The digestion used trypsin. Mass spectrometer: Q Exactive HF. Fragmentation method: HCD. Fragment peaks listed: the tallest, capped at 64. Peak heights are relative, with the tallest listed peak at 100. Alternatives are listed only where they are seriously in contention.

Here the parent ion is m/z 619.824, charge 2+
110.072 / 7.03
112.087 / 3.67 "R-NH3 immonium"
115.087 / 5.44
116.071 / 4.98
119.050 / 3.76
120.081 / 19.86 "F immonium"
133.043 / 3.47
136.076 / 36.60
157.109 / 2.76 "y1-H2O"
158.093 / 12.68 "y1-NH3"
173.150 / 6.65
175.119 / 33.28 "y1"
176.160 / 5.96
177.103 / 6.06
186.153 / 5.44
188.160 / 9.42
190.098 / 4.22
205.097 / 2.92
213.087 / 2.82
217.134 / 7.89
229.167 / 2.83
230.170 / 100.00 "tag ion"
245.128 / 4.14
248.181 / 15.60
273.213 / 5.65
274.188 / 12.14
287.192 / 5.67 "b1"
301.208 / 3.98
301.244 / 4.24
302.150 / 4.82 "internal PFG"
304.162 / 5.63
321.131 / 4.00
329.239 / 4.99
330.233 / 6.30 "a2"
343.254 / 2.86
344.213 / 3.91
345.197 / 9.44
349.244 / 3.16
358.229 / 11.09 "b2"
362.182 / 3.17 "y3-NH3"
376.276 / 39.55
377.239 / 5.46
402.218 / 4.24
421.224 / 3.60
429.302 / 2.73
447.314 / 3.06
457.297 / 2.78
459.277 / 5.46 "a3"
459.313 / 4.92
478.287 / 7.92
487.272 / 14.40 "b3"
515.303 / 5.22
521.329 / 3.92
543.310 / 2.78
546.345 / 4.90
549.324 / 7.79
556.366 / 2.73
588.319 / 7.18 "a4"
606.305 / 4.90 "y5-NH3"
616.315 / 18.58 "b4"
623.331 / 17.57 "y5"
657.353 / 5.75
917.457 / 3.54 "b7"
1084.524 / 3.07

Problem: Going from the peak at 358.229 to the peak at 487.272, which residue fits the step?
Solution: The interval measures 129.043 and matches glutamate (E), residue mass 129.043.

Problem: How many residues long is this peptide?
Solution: Number of residues: 9.

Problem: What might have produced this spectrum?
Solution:
1. (+229.16)-GAEEPFGFR: 0.99